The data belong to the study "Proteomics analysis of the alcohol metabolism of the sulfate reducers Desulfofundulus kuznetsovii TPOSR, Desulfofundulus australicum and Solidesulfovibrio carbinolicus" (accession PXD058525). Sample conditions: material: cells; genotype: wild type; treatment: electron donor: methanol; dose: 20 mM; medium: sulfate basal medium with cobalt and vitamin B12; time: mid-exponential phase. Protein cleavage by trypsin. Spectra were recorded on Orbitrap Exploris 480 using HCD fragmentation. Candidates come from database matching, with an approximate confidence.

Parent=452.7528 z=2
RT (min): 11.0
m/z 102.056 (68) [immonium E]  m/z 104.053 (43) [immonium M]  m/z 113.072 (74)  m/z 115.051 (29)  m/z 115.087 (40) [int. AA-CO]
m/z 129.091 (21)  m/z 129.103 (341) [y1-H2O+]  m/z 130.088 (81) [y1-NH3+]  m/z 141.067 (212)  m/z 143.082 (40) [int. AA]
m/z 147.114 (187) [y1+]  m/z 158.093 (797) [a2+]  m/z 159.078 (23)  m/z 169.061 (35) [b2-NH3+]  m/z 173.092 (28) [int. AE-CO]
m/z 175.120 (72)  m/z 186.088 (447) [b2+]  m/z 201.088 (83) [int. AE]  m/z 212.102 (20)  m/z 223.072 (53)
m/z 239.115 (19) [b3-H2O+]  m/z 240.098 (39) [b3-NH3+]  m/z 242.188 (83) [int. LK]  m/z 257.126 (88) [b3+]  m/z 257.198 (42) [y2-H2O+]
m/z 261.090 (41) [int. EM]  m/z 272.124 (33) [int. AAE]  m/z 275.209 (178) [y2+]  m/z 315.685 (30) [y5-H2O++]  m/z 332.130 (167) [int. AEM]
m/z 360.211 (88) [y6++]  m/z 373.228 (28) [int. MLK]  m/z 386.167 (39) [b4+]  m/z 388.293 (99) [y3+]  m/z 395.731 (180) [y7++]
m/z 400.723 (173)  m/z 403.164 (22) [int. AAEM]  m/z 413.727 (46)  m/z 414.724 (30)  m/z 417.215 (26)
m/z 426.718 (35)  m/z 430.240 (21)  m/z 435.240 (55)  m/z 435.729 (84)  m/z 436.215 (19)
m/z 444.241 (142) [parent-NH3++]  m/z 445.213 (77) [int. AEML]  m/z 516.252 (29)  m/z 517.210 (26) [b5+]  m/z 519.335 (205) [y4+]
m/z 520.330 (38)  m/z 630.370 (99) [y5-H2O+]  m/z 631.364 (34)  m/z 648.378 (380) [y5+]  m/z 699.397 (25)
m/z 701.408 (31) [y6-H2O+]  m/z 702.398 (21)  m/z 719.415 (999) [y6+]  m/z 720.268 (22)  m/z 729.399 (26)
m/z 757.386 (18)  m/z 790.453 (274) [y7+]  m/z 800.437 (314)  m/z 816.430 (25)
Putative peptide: NAAEMLKK
Probability: 99%
Could also be: none close
Mods: none; Chemical formula: C38H69N11O12S; Matched intensity: 78%; Bonds covered: 7 of 7; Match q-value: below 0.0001; Source protein: Branched-chain amino acid ABC transporter substrate-binding protein (C3Y92_15025, A0A4P6HST2); Protein positions: 46-53; Stretches of unproven order: none